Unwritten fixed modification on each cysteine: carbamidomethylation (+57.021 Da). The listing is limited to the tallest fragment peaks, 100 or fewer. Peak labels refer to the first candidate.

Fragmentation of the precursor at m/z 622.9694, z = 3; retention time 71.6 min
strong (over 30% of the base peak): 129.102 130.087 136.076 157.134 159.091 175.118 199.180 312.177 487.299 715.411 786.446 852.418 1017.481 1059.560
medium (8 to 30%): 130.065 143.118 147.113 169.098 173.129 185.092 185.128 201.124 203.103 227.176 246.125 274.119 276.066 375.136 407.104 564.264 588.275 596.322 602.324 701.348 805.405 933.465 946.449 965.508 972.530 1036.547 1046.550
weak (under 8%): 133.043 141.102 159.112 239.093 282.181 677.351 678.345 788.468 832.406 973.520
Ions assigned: 312.177 (y2), 175.118 (y1), 407.104 (internal-CDM), 185.092 (b2-H2O), 1046.550 (y8), 933.465 (y7), 564.264 (y4), 805.405 (y6), 274.119 (y4-NH3^2), 203.103 (b2), 375.136 (internal-VCD), 677.351 (y5), 133.043 (immonium C(cam))
Top candidate: TTVCDMIIQQLHDHR
Match confidence: 0.99
Formula: C77H127N25O25S2 | Bonds covered: 8 of 14 | Neutral mass: 1865.886 Da | Stretches of unproven order: V3-I7, H12-D13

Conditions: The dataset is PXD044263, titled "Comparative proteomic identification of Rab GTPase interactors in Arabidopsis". Sample organism: Arabidopsis thaliana. The sample: strain: Col-0; material: roots; treatment: naphthyl acetic acid; dose: 5 µM; time: 3 days after treatment (17 days growth); medium: 0.3x Murashige and Skoog, 1% sucrose, liquid; extract: anti-GFP co-immunoprecipitation of crosslinked microsomes. Proteins were cut into peptides with trypsin. Instrument = Q Exactive.